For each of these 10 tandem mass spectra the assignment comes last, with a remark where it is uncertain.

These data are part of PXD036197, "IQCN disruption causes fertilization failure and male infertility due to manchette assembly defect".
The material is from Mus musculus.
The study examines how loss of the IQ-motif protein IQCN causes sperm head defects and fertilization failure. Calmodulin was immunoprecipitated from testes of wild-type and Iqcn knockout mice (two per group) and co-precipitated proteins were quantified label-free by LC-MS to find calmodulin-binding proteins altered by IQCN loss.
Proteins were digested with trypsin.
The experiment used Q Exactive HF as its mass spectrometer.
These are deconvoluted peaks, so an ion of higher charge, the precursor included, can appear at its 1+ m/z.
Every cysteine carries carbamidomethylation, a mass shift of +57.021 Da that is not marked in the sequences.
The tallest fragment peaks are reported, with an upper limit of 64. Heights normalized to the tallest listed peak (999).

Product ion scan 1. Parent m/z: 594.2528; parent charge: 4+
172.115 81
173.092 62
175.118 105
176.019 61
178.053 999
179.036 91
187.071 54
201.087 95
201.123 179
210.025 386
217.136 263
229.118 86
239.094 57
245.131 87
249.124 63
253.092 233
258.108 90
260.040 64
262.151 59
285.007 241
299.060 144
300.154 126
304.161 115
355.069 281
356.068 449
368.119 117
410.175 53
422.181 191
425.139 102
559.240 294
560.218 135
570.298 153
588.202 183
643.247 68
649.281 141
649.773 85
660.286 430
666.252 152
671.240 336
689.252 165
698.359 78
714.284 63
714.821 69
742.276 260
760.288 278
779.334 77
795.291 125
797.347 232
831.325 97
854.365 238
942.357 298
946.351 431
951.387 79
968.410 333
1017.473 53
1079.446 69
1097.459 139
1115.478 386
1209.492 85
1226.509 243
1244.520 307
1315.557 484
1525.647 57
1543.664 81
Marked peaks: 175.118 (y1 +R), 262.151 (y2 +S), 422.181 (y3 +C), 559.240 (y4 +H), 660.286 (y5 +T), 797.347 (y6 +H), 854.365 (y7 +G), 968.410 (y8 +N), 1115.478 (y9 +F), 1244.520 (y10 +E), 1315.557 (y11 +A), 714.821 (y12++ +L), 1543.664 (y13 +D), 253.092 (b2 +DH), 368.119 (b3 +D), 425.139 (b4 +G), 588.202 (b5 +Y), 689.252 (b6 +T), 760.288 (b7 +A), 831.325 (b8 +A), 946.351 (b9 +D), 779.334 (y6-H2O), 951.387 (y8-NH3), 1097.459 (y9-H2O), 1226.509 (y10-H2O), 649.281 (y11-H2O++), 649.773 (y11-NH3++), 1525.647 (y13-H2O), 671.240 (b6-H2O), 742.276 (b7-H2O), 173.092 (internal TA), 187.071 (internal AD), 201.087 (internal AE), 201.123 (internal DL-CO), 229.118 (internal DL), 258.108 (internal AAD), 300.154 (internal ADL), 410.175 (internal NGHT)
Match: DHDGYTAADLAEFNGHTHCSR (prob. 98%)
Modifications: only the fixed ones | Chemical formula: C98H140N32O36S | Mass error: -0.3 ppm | Backbone bonds with an ion: 19 of 20

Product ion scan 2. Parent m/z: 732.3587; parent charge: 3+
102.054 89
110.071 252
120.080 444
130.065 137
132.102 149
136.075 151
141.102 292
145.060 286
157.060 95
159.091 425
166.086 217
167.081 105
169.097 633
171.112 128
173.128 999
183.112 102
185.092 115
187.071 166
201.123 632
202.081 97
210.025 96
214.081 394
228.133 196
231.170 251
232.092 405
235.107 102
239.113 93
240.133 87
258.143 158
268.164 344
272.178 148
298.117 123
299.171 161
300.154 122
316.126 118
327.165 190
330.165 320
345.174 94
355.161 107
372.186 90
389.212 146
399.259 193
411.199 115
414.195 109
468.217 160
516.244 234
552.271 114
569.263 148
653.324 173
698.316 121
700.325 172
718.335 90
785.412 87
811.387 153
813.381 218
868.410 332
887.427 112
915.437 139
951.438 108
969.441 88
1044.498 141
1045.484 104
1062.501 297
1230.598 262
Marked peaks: 389.212 (y3 +NQK), 552.271 (y4 +Y), 653.324 (y5 +T), 327.165 (y5++), 811.387 (y7 +GT), 868.410 (y8 +G), 201.123 (b2 +SL), 330.165 (b3 +E), 516.244 (b4 +W), 258.143 (y2-NH3), 372.186 (y3-NH3), 951.438 (y9-H2O), 183.112 (b2-H2O), 173.128 (a2), 300.154 (internal IGE), 414.195 (internal GEIN), 102.054 (imm(E)), 136.075 (imm(Y)), 159.091 (imm(W))
Match: SLEWIGEINPSTGGTTYNQK (prob. 90%)
Modifications: none | Chemical formula: C96H147N25O34 | Mass error: +0.0 ppm | Backbone bonds with an ion: 8 of 19

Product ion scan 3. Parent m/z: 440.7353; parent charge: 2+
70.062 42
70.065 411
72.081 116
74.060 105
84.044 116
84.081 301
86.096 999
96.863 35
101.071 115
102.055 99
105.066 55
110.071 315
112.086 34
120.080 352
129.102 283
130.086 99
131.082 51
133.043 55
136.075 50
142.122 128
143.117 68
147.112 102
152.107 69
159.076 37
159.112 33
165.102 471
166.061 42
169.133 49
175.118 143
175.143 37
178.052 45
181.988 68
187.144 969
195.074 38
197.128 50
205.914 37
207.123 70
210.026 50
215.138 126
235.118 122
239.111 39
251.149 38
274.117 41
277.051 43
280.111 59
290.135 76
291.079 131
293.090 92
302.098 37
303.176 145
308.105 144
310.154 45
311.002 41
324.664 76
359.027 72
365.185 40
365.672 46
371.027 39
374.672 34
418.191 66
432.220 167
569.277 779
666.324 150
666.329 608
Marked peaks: 175.118 (y1 +R), 303.176 (y2 +Q), 432.220 (y3 +E), 569.277 (y4 +H), 666.329 (y5 +P), 215.138 (b2 +TL), 324.664 (y5-H2O++), 197.128 (b2-H2O), 74.060 (a1), 187.144 (a2), 207.123 (internal PH-CO), 235.118 (internal PH), 70.065 (imm(P)), 84.044 (imm(E-H2O)), 86.096 (imm(L/I)), 101.071 (imm(Q)), 102.055 (imm(E)), 110.071 (imm(H)), 112.086 (imm(R-NH3))
Match: TLPHEQR (prob. 98%)
Modifications: none | Chemical formula: C37H61N13O12 | Mass error: -0.2 ppm | Backbone bonds with an ion: 5 of 6

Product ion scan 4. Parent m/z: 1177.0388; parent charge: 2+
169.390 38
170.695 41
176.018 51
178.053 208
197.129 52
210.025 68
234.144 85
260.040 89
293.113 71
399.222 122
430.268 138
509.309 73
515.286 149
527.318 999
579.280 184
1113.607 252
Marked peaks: 234.144 (y2 +SK), 430.268 (y4 +PV), 527.318 (y5 +P), 293.113 (b2 +YE), 509.309 (y5-H2O), 197.129 (internal VP)
Match: YESSEDLSSSEQEQQVPPVSK (prob. 60%); else other (prob. 40%)

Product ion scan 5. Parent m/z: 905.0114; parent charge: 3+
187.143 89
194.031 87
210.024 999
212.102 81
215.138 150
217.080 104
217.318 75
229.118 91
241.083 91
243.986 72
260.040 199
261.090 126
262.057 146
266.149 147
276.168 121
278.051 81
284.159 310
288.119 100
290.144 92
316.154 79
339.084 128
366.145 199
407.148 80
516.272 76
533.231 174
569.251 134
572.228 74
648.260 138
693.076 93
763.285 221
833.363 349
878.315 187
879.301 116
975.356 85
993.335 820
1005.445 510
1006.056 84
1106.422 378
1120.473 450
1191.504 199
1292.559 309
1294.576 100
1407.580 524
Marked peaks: 290.144 (y2 +DR), 533.231 (y4 +NE), 648.260 (y5 +D), 763.285 (y6 +D), 878.315 (y7 +D), 1106.422 (y9 +LD), 261.090 (b2 +ME), 993.335 (b10), 288.119 (internal SEA)
Match: MESEAGADDSAEEGDLLDDDDNEDR (prob. 90%)
Modifications: none | Chemical formula: C103H157N29O55S | Mass error: +0.9 ppm | Backbone bonds with an ion: 8 of 24

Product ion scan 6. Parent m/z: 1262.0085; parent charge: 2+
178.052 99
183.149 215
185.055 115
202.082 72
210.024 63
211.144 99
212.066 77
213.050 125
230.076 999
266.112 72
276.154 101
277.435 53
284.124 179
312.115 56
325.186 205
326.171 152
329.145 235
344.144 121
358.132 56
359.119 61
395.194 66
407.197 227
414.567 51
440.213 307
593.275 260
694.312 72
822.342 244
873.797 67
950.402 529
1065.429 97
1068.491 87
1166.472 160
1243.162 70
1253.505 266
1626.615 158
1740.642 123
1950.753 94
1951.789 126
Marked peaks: 276.154 (y2 +EK), 407.197 (y3 +M), 593.275 (y4 +W), 822.342 (y6 +ND), 950.402 (y8 +GA), 1065.429 (y9 +D), 1166.472 (y10 +T), 1253.505 (y11 +S), 1626.615 (y14 +DEE), 230.076 (b2 +DN), 329.145 (b3 +V), 212.066 (b2-H2O), 213.050 (b2-NH3), 312.115 (b3-NH3), 202.082 (a2), 183.149 (internal PL-CO), 211.144 (internal PL), 325.186 (internal PLN), 326.171 (internal DPL), 344.144 (internal VED), 358.132 (internal DGAN), 359.119 (internal NDE), 440.213 (internal DPLN)
Match: DNVEDPLNDEESTDGANDWMEK (prob. 99%)
Modifications: none | Chemical formula: C102H151N27O46S | Mass error: -0.1 ppm | Backbone bonds with an ion: 11 of 21

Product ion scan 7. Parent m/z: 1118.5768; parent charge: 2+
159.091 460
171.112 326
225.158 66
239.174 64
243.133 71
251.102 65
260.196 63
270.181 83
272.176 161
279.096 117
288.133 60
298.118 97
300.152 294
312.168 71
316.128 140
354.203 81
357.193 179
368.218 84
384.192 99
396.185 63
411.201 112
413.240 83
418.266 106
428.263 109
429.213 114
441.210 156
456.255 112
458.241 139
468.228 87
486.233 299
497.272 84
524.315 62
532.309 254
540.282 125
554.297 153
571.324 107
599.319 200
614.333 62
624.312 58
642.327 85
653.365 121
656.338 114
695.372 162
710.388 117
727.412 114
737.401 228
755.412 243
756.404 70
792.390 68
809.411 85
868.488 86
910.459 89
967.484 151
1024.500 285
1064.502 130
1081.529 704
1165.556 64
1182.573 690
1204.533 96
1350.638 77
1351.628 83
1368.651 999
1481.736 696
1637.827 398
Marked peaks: 260.196 (y2 +LK), 418.266 (y4 +SA), 532.309 (y5 +N), 695.372 (y6 +Y), 809.411 (y7 +N), 910.459 (y8 +T), 967.484 (y9 +G), 1024.500 (y10 +G), 1081.529 (y11 +G), 1182.573 (y12 +T), 1368.651 (y13 +W), 1481.736 (y14 +I), 1637.827 (y16 +GV), 171.112 (b2 +GL), 300.152 (b3 +E), 486.233 (b4 +W), 599.319 (b5 +L), 656.338 (b6 +G), 755.412 (b7 +V), 868.488 (b8 +I), 792.390 (y7-NH3), 1064.502 (y11-NH3), 1165.556 (y12-NH3), 1350.638 (y13-H2O), 1351.628 (y13-NH3), 468.228 (b4-H2O), 737.401 (b7-H2O), 458.241 (a4), 571.324 (a5), 727.412 (a7), 243.133 (internal LE), 270.181 (internal LGV), 288.133 (internal WT), 298.118 (internal EW-H2O), 316.128 (internal EW), 357.193 (internal WLG), 411.201 (internal LEW-H2O), 429.213 (internal LEW), 159.091 (imm(W))
Match: GLEWLGVIWTGGGTNYNSALK (prob. 99%)
Modifications: none | Chemical formula: C103H154N26O30 | Mass error: +3.0 ppm | Backbone bonds with an ion: 17 of 20

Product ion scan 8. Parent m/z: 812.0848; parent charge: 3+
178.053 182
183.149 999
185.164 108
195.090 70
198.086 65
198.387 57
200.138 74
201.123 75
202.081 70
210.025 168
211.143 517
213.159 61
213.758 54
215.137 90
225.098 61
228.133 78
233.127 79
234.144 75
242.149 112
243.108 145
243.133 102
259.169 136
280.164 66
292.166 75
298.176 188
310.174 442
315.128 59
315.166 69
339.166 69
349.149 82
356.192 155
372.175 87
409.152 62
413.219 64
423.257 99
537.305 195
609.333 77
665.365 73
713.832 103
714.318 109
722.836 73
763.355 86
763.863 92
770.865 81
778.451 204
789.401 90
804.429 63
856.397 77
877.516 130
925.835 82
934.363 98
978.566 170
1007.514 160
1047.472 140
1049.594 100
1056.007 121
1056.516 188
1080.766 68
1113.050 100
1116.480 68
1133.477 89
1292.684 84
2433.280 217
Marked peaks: 310.174 (y2 +YK), 423.257 (y3 +L), 537.305 (y4 +N), 665.365 (y5 +Q), 778.451 (y6 +L), 877.516 (y7 +V), 978.566 (y8 +T), 1049.594 (y9 +A), 1292.684 (y11 +DQ), 1056.007 (y18++), 211.143 (b2 +IP), 292.166 (y2-H2O), 770.865 (b14-NH3++), 183.149 (a2), 185.164 (internal VL-CO), 200.138 (internal NL-CO), 201.123 (internal IS), 202.081 (internal SN), 213.159 (internal VL), 228.133 (internal NL), 242.149 (internal LQ), 243.108 (internal QN), 280.164 (internal PIS-H2O), 298.176 (internal PIS), 315.128 (internal DQA), 315.166 (internal ISN), 349.149 (internal SNF), 356.192 (internal LQN), 1056.516 (y18++ iso1)
Match: IPISNFEFGHDQATVLQNLYK (prob. 99%)
Modifications: none | Chemical formula: C112H168N28O33 | Mass error: -0.1 ppm | Backbone bonds with an ion: 11 of 20

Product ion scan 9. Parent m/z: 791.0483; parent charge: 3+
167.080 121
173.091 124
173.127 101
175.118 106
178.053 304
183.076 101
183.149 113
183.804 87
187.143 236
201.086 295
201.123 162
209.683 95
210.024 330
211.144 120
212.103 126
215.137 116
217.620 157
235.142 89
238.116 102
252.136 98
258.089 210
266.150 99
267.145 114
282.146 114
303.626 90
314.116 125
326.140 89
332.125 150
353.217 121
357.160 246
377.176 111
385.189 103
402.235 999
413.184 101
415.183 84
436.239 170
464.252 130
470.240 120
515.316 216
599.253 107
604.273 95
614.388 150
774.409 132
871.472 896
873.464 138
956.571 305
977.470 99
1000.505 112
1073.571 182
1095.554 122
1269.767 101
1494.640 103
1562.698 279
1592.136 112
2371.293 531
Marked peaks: 402.235 (y4), 515.316 (y5 +L), 614.388 (y6 +V), 774.409 (y7 +C), 871.472 (y8 +P), 436.239 (y8++), 1000.505 (y9 +E), 201.086 (b2 +EA), 332.125 (b3 +M), 201.123 (y2-NH3), 183.076 (b2-H2O), 314.116 (b3-H2O), 413.184 (b4-H2O), 599.253 (b6-H2O), 173.091 (a2), 212.103 (internal GPG), 357.160 (internal PCV), 415.183 (internal ADLD), 470.240 (internal PCVL)
Match: EAMVADLDAGPGMLEPCVLPSAK (prob. 90%)
Modifications: only the fixed ones | Chemical formula: C101H167N25O34S3 | Mass error: -1.6 ppm | Backbone bonds with an ion: 8 of 22

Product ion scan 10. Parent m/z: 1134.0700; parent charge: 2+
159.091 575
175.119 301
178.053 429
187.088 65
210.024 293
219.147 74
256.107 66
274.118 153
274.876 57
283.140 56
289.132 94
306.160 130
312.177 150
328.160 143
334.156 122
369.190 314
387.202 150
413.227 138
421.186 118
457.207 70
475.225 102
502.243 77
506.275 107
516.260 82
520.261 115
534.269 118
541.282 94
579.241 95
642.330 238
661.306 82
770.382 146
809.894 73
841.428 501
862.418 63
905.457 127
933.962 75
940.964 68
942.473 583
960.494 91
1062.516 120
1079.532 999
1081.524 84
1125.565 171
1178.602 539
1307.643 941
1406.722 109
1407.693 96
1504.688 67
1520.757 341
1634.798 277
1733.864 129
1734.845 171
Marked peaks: 175.119 (y1 +R), 312.177 (y2 +H), 413.227 (y3 +T), 541.282 (y4 +Q), 642.330 (y5 +T), 770.382 (y6 +Q), 841.428 (y7 +A), 942.473 (y8 +T), 1079.532 (y9 +H), 1178.602 (y10 +V), 1307.643 (y11 +E), 1406.722 (y12 +V), 1520.757 (y13 +N), 1634.798 (y14 +N), 1733.864 (y15 +V), 940.964 (y16++ +F), 387.202 (b3 +ISW), 534.269 (b4 +F), 960.494 (b8), 369.190 (b3-H2O), 516.260 (b4-H2O), 506.275 (a4), 1125.565 (prec-NH3++), 256.107 (internal SW-H2O), 274.118 (internal SW), 306.160 (internal WF-CO), 328.160 (internal VNN), 334.156 (internal WF), 421.186 (internal SWF), 475.225 (internal FVNN), 159.091 (imm(W))
Match: ISWFVNNVEVHTAQTQTHR (prob. 99%)
Modifications: none | Chemical formula: C100H151N31O30 | Mass error: +0.5 ppm | Backbone bonds with an ion: 16 of 18